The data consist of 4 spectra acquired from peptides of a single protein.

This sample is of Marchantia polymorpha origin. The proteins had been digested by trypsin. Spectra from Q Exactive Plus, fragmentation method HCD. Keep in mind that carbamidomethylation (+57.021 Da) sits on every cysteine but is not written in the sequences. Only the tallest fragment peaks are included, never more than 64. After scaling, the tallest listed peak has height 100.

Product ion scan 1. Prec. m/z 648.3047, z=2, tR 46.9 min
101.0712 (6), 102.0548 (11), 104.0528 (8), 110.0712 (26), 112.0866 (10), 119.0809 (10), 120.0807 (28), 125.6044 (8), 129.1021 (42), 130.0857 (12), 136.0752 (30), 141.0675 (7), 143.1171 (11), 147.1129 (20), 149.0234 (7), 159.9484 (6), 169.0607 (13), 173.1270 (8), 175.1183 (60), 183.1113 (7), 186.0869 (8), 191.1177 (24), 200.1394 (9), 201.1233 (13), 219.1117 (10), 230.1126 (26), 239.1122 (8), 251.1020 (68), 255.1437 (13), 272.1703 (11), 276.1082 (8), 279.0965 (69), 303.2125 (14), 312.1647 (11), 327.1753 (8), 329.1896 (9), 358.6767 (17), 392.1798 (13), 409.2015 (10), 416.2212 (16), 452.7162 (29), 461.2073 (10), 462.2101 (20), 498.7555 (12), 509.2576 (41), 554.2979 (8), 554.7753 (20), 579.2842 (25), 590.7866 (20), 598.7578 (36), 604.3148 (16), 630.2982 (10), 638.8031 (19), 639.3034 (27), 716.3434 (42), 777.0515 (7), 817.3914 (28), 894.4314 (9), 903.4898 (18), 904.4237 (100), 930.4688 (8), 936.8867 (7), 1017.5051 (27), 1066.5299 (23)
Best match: DYISTHYSGPR (0.99)
Assigned peaks: imm(H) 110.0712 | imm(R-NH3) 112.0866 | imm(Y) 136.0752 | int. IS-CO 173.1270 | y1 175.1183 | int. IS-H2O 183.1113 | int. IS 201.1233 | int. TH 239.1122 | a2 251.1020 | y2-NH3 255.1437 | y2 272.1703 | b2 279.0965 | y3-NH3 312.1647 | y3 329.1896 | y6²⁺ 358.6767 | b3 392.1798 | y7²⁺ 409.2015 | y4 416.2212 | y8²⁺ 452.7162 | y9²⁺ 509.2576 | y5 579.2842 | y10²⁺ 590.7866 | y6 716.3434 | y7 817.3914 | y8 904.4237 | y9 1017.5051

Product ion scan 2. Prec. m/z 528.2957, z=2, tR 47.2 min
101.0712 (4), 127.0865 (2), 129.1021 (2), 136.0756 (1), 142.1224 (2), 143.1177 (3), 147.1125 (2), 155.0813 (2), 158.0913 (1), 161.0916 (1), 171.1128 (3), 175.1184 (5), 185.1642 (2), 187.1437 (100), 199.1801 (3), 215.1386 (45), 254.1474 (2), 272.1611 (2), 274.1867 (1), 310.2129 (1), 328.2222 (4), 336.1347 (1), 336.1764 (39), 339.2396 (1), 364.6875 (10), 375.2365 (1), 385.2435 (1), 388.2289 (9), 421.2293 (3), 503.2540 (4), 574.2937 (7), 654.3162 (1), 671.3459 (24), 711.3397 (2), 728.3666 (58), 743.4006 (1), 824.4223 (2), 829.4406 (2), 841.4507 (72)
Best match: TILGPADNVR (0.99)
Assigned peaks: int. GP-CO 127.0865 | int. LG-CO 143.1177 | int. GP 155.0813 | y1-NH3 158.0913 | int. LG 171.1128 | y1 175.1184 | a2 187.1437 | b2 215.1386 | y2 274.1867 | b3-H2O 310.2129 | b3 328.2222 | y6²⁺ 336.1764 | y7²⁺ 364.6875 | b4 385.2435 | y3 388.2289 | y8²⁺ 421.2293 | y4 503.2540 | y5 574.2937 | y6-NH3 654.3162 | y6 671.3459 | y7-NH3 711.3397 | y7 728.3666 | y8-NH3 824.4223 | y8 841.4507

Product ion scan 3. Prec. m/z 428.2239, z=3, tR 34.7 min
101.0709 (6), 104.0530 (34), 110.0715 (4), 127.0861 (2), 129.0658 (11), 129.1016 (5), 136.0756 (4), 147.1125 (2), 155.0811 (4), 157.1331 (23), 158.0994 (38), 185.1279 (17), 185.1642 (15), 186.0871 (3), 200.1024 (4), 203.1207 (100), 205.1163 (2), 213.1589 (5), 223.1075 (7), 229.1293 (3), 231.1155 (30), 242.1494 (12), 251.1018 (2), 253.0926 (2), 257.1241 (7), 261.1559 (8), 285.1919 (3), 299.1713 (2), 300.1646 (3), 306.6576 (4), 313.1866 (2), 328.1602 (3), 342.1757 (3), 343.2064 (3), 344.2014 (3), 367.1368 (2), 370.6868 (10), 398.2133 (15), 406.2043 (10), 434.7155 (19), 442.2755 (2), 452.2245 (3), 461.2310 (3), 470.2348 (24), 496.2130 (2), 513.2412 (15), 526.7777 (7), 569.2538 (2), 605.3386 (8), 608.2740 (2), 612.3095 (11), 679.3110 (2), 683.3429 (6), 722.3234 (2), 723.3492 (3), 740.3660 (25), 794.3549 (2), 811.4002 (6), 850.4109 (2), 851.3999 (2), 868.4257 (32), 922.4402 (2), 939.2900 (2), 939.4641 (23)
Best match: MVIAGAGAVDHNK (0.99)
Assigned peaks: int. AG-CO 101.0709 | imm(M) 104.0530 | imm(H) 110.0715 | int. AG 129.0658 | y1-H2O 129.1016 | y1 147.1125 | int. IA-CO 157.1331 | int. IA 185.1279 | int. VI-CO 185.1642 | int. GAG 186.0871 | int. AGA 200.1024 | a2 203.1207 | int. VI 213.1589 | b2 231.1155 | int. IAG 242.1494 | int. DH 253.0926 | y4²⁺ 257.1241 | y2 261.1559 | int. AGAV 299.1713 | y5²⁺ 306.6576 | int. IAGA 313.1866 | y6²⁺ 342.1757 | b3 344.2014 | int. DHN 367.1368 | y7²⁺ 370.6868 | y3 398.2133 | y8²⁺ 406.2043 | y9²⁺ 434.7155 | y10-H2O²⁺ 461.2310 | y10²⁺ 470.2348 | y4-NH3 496.2130 | y4 513.2412 | y11²⁺ 526.7777 | y5 612.3095 | y6 683.3429 | y7 740.3660 | y8 811.4002 | y9-H2O 850.4109 | y9-NH3 851.3999 | y9 868.4257 | y10-NH3 922.4402 | y10 939.4641

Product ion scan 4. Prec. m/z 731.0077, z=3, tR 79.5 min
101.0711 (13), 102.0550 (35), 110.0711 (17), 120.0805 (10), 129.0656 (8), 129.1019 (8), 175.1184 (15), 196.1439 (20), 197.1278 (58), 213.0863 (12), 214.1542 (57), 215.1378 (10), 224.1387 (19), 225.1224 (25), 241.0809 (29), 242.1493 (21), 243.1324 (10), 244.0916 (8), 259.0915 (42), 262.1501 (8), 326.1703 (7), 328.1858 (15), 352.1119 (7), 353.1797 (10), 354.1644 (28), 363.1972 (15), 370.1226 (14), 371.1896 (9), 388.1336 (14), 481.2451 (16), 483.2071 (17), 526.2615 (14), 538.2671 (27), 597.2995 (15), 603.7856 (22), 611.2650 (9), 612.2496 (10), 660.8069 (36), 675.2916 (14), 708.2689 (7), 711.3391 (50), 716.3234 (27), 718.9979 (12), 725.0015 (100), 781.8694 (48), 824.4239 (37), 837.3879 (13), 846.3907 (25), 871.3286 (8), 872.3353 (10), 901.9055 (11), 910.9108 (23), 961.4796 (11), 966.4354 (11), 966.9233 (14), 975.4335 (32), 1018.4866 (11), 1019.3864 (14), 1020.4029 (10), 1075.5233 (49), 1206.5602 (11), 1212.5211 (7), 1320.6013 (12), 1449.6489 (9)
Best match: QLEEEIENMGGHLNAYTSR (0.99)
Assigned peaks: a1 101.0711 | imm(E) 102.0550 | imm(H) 110.0711 | y1 175.1184 | a2 214.1542 | int. LE-CO 215.1378 | b2-H2O 224.1387 | b2-NH3 225.1224 | int. EE-H2O 241.0809 | b2 242.1493 | int. LE 243.1324 | int. EN 244.0916 | int. EE 259.0915 | y2 262.1501 | b3-H2O 353.1797 | b3-NH3 354.1644 | y3 363.1972 | int. EEE-H2O 370.1226 | b3 371.1896 | int. EEE 388.1336 | y8²⁺ 481.2451 | b4-NH3 483.2071 | y4 526.2615 | y10²⁺ 538.2671 | y5 597.2995 | y11²⁺ 603.7856 | b5-H2O 611.2650 | b5-NH3 612.2496 | y12²⁺ 660.8069 | b12-H2O²⁺ 675.2916 | y6 711.3391 | y13-H2O²⁺ 716.3234 | parent-H2O³⁺ 725.0015 | y14²⁺ 781.8694 | y7 824.4239 | y15-H2O²⁺ 837.3879 | y15²⁺ 846.3907 | y16-H2O²⁺ 901.9055 | y16²⁺ 910.9108 | y8 961.4796 | y17-H2O²⁺ 966.4354 | y17-NH3²⁺ 966.9233 | y17²⁺ 975.4335 | y10 1075.5233 | y11 1206.5602 | b11-H2O 1212.5211 | y12 1320.6013 | y13 1449.6489

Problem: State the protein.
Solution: mitochondrial processing peptidase (AXG93_3873s1270, A0A176VI01).

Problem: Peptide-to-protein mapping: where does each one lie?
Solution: QLEEEIENMGGHLNAYTSR (119-137), TILGPADNVR (211-220), DYISTHYSGPR (229-239), MVIAGAGAVDHNK (240-252).

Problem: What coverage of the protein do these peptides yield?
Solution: Of the 492 residues in the protein, the peptides cover 53, or 11%.